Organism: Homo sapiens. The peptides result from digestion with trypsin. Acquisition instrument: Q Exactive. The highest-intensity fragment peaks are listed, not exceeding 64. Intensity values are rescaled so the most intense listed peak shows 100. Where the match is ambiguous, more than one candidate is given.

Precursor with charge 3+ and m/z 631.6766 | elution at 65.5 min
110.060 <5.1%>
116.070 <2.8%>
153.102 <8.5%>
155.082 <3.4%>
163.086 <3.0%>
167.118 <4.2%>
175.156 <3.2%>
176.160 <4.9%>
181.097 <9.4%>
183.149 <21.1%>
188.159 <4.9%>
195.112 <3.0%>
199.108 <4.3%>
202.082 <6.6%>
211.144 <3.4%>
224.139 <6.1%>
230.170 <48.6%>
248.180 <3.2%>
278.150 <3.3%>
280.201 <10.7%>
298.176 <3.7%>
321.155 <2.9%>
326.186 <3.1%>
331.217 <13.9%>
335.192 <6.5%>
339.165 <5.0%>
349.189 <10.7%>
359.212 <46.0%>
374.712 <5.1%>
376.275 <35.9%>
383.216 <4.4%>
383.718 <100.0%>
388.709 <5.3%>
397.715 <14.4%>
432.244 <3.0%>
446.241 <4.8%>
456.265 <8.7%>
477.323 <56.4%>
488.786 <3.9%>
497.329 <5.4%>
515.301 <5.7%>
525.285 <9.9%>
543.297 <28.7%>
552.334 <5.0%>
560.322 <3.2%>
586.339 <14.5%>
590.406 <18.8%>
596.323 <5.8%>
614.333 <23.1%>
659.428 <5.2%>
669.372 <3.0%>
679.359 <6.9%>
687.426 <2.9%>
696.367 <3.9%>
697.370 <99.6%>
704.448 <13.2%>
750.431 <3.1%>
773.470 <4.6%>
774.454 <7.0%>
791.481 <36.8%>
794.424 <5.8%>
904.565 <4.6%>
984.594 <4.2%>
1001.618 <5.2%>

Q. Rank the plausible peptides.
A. [TMT6plex]-EPSAT[Phospho]PPISNLTK[TMT6plex]
Chance of being right: 99%

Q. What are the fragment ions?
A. 376.275 y1; 477.323 y2; 590.406 y3; 704.448 y4; 791.481 y5; 904.565 y6; 1001.618 y7; 359.212 b1; 456.265 b2; 543.297 b3; 614.333 b4; 687.426 y4-NH3; 773.470 y5-H2O; 774.454 y5-NH3; 984.594 y7-NH3; 525.285 b3-H2O; 596.323 b4-H2O; 697.370 b5-H3PO4; 794.424 b6-H3PO4; 331.217 a1; 515.301 a3; 586.339 a4; 167.118 int PP-CO; 183.149 int PI-CO; 195.112 int PP; 202.082 int SN; 211.144 int PI; 298.176 int PIS; 230.170 whole tag

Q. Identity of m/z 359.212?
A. At m/z 359.212: b1, corresponding to the first residue (E), charge 1+.